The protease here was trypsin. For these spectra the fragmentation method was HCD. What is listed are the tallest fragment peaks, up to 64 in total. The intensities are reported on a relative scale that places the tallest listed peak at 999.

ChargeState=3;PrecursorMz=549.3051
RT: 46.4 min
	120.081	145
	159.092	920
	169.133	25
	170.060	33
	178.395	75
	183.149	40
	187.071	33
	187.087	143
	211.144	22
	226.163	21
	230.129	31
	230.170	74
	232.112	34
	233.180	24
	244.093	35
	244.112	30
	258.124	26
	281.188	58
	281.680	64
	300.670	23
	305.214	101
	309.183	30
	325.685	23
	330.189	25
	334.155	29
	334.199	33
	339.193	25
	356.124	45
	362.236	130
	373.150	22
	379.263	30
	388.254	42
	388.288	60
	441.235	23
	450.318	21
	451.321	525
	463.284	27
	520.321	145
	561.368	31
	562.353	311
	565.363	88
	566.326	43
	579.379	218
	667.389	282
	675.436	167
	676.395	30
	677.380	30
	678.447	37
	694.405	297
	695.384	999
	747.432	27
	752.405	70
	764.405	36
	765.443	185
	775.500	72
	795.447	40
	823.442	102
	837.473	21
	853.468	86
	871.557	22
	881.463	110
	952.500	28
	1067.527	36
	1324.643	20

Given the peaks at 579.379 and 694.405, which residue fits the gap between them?
The peaks are 115.026 apart, matching aspartate (D) with residue mass 115.027.

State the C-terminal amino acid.
It is lysine (K).

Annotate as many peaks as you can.
y(1) 451.321, y(1)++ 226.163, y(2) 579.379, y(3) 694.405, y(4) 765.443, b(1) 362.236, b(3) 695.384, b(4) 881.463, b(5) 952.500, b(6) 1067.527, y(2)-H2O 561.368, y(2)-NH3 562.353, y(2)-NH3++ 281.680, y(3)-H2O 676.395, y(3)-NH3++ 339.193, y(4)-H2O 747.432, b(3)-H2O 677.380, a(2) 520.321, a(3) 667.389, a(4) 853.468, internal-AD 187.071, internal-WA-CO 230.129, internal-DQ 244.093, internal-WA 258.124, internal-WF 334.155, internal-WAD 373.150, imm F 120.081, imm W 159.092, intact tag 305.214

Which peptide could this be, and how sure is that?
[+304.2071]-GWFWADQK[+304.2071], probability 99%

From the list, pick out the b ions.
b1, b3, b4, b5 and b6.

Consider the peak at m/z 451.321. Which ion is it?
m/z 451.321 is assigned as y(1), that is, the last residue (K), charge 1+.

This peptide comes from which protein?
Holocytochrome-c synthase (CYC3, P06182), residues 2 to 9.

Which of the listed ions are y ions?
y1, y2, y3 and y4.